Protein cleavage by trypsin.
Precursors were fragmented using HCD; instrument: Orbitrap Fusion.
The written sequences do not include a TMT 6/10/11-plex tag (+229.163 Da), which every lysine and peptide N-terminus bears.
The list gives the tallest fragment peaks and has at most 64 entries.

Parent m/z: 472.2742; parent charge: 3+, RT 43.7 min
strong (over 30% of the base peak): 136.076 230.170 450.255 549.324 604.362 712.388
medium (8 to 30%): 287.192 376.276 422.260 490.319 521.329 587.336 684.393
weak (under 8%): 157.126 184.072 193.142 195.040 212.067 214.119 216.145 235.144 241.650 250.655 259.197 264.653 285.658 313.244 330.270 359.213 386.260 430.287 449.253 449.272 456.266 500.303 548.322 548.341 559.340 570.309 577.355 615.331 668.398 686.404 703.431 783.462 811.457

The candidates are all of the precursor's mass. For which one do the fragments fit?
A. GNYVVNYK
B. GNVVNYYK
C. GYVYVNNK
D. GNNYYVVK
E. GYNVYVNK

C (GYVYVNNK).

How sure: 0.99
Fragment ions:
376.276	y1
490.319	y2
604.362	y3
703.431	y4
287.192	b1
450.255	b2
549.324	b3
712.388	b4
811.457	b5
587.336	y3-NH3
686.404	y4-NH3
259.197	a1
422.260	a2
521.329	a3
684.393	a4
783.462	a5
214.119	int. VN
136.076	immonium Y
230.170	tag ion